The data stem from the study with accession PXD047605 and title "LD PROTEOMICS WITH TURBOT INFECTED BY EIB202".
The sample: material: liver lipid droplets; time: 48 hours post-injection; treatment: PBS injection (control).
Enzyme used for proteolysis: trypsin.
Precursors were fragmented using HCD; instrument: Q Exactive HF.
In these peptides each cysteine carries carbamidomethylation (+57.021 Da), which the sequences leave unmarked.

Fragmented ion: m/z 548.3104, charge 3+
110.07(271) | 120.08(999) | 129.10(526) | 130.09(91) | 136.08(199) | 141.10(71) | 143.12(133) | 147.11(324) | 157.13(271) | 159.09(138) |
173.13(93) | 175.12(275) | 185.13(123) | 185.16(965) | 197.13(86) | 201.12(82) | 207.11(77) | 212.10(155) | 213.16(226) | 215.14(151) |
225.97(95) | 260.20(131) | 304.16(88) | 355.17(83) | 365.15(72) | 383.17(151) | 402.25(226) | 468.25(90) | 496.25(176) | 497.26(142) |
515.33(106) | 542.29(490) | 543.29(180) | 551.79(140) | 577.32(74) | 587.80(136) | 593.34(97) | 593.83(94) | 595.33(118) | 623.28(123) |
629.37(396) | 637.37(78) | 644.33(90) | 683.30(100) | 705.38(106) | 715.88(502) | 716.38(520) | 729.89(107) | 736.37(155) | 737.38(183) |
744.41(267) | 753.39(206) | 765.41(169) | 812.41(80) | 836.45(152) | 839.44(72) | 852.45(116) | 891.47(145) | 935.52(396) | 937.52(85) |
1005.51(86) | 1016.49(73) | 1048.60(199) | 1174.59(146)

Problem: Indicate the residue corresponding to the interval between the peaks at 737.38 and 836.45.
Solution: It works out to 99.07, which fits valine (V) (residue mass 99.07).

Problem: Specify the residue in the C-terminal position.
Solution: That is lysine (K).

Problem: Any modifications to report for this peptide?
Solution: No, none to report.

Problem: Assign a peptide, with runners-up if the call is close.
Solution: LVSASHIVVFNSELK (secure)

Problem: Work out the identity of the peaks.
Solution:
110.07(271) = imm H | 120.08(999) = imm F | 129.10(526) = y1-H2O | 130.09(91) = y1-NH3 | 136.08(199) = ? | 141.10(71) = ? | 143.12(133) = ? | 147.11(324) = y1 | 157.13(271) = ? | 159.09(138) = ? |
173.13(93) = ? | 175.12(275) = ? | 185.13(123) = ? | 185.16(965) = a2 | 197.13(86) = ? | 201.12(82) = ? | 207.11(77) = ? | 212.10(155) = ? | 213.16(226) = b2 | 215.14(151) = ? |
225.97(95) = ? | 260.20(131) = y2 | 304.16(88) = ? | 355.17(83) = ? | 365.15(72) = ? | 383.17(151) = int SASH | 402.25(226) = ? | 468.25(90) = ? | 496.25(176) = ? | 497.26(142) = ? |
515.33(106) = ? | 542.29(490) = ? | 543.29(180) = ? | 551.79(140) = ? | 577.32(74) = b6-H2O | 587.80(136) = ? | 593.34(97) = y10++ | 593.83(94) = ? | 595.33(118) = b6 | 623.28(123) = ? |
629.37(396) = ? | 637.37(78) = ? | 644.33(90) = ? | 683.30(100) = ? | 705.38(106) = ? | 715.88(502) = y13++ | 716.38(520) = y13++ M+1 | 729.89(107) = ? | 736.37(155) = ? | 737.38(183) = y6 |
744.41(267) = ? | 753.39(206) = ? | 765.41(169) = y14++ | 812.41(80) = ? | 836.45(152) = y7 | 839.44(72) = ? | 852.45(116) = ? | 891.47(145) = ? | 935.52(396) = y8 | 937.52(85) = ? |
1005.51(86) = ? | 1016.49(73) = ? | 1048.60(199) = y9 | 1174.59(146) = ?

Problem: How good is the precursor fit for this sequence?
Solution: The expected m/z is 548.3103, making the error +0.2 ppm.

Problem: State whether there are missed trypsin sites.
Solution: Missed cleavages: none.

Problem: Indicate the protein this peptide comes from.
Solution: Arsenite methyltransferase (zgc:153372, A0A2U9B5N3), residues 230 to 244 (not unique: other genes encoding it, 1).

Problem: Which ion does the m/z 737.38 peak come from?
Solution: Peak at m/z 737.38, assigned y6: the last 6 residues (FNSELK), charge 1+.